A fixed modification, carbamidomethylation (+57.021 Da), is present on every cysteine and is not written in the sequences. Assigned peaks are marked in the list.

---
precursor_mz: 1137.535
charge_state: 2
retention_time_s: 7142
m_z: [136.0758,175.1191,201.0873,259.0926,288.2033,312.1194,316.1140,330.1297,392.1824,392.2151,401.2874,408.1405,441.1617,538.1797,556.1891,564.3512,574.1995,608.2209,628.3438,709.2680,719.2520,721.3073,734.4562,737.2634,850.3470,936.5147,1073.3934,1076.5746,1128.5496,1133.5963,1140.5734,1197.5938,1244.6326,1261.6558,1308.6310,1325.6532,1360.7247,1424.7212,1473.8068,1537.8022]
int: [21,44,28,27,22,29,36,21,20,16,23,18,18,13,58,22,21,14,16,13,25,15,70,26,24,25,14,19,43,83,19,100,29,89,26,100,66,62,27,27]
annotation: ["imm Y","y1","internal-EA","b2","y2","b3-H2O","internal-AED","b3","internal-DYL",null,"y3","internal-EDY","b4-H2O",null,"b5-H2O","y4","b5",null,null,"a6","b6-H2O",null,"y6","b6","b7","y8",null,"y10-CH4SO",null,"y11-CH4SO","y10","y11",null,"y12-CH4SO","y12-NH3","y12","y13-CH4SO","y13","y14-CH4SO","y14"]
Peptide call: EEAEDYLVQGGM[Oxidation]SDGLYLLR - confident, 99%
Modified residues: oxidation on M12
Calculated monoisotopic mass: 2273.0522 Da
Explained intensity: 88%
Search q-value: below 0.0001
Source protein: Tyrosine-protein kinase SYK (SYK, P43405)
Residues: 23-42
Protein's organism: Homo sapiens
Observed mass: 2273.055 Da

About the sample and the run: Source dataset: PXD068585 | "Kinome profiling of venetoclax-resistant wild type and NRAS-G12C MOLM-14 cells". Species: Homo sapiens. The sample: strain: MOLM-14; material: cells; genotype: NRAS G12C; extract: multiplexed kinase inhibitor bead enrichment. Digestion was done with trypsin. Which instrument and fragmentation? Q Exactive HF and HCD.